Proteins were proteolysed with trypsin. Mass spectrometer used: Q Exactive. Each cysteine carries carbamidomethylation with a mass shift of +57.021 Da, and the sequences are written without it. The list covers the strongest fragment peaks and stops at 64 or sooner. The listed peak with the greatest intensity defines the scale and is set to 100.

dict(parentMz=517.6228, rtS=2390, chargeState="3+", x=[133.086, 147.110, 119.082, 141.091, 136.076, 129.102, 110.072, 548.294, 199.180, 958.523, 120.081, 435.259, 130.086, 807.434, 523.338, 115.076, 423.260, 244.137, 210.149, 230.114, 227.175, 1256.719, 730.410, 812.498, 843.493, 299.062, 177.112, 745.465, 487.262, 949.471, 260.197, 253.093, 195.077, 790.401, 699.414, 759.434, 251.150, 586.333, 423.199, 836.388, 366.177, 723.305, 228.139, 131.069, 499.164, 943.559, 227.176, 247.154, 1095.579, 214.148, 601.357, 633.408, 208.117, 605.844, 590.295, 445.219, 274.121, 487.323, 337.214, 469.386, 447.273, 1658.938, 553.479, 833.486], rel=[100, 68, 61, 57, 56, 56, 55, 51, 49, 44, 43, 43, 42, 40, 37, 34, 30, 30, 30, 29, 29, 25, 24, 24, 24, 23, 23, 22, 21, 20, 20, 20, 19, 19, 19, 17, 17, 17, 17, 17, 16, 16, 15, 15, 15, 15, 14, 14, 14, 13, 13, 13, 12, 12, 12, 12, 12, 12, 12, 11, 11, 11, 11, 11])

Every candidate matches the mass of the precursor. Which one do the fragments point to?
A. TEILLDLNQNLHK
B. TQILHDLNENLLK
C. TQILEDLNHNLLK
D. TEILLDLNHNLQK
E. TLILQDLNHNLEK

Option B: TQILHDLNENLLK.

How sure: confident
Peak labels:
* 110.072 = imm H
* 129.102 = y(1)-18
* 130.086 = y(1)-17
* 147.110 = y(1)
* 230.114 = b(2)
* 260.197 = y(2)
* 366.177 = internal-LHD
* 487.323 = y(4)
* 548.294 = y(9)^2+
* 730.410 = y(6)
* 843.493 = y(7)
* 958.523 = y(8)
* 1095.579 = y(9)